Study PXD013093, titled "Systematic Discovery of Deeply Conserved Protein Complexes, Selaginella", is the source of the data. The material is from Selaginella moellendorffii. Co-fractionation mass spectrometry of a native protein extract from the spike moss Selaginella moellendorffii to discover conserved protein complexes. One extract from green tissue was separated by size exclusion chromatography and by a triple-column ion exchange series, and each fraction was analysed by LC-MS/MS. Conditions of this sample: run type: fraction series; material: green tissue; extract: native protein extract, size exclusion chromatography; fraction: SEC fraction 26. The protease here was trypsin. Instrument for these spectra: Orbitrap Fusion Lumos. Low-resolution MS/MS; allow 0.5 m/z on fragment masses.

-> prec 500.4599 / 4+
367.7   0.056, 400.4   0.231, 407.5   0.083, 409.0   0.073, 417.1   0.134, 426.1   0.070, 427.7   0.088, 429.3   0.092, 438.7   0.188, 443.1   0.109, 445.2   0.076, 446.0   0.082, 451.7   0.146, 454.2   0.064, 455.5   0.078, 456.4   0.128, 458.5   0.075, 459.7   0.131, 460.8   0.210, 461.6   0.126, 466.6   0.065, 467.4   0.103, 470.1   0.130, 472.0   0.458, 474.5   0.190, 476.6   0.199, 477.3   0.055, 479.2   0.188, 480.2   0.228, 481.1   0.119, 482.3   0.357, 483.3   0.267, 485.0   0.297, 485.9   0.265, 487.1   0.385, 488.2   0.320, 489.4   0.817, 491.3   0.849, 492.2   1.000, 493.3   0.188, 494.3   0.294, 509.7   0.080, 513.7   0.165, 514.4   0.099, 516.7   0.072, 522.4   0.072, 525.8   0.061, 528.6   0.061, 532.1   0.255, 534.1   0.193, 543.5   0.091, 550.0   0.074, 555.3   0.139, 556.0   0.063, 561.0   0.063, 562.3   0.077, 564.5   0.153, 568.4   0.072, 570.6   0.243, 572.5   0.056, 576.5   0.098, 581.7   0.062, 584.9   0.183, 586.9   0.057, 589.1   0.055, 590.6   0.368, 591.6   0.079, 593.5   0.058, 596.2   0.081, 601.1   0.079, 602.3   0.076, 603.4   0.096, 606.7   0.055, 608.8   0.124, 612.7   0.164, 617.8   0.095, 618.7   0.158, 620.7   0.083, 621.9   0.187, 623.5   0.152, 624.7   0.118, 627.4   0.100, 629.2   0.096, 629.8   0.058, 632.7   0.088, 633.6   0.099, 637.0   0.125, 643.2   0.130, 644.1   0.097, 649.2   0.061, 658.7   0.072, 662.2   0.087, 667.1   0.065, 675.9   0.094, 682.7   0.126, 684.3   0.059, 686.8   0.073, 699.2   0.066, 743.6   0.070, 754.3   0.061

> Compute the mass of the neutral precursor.
1997.810 Da, i.e. (m/z − 1.00728) × 4.

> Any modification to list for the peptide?
None.

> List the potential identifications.
- DDDKYDHDKDEESPYK	0.90

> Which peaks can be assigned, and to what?
  494.3 y4
  590.6 y14 3+

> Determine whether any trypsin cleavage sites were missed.
2, on the C-terminal side of K4 and K9.

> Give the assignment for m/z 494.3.
m/z 494.3 corresponds to y4, i.e. the last 4 residues (SPYK), charge 1+.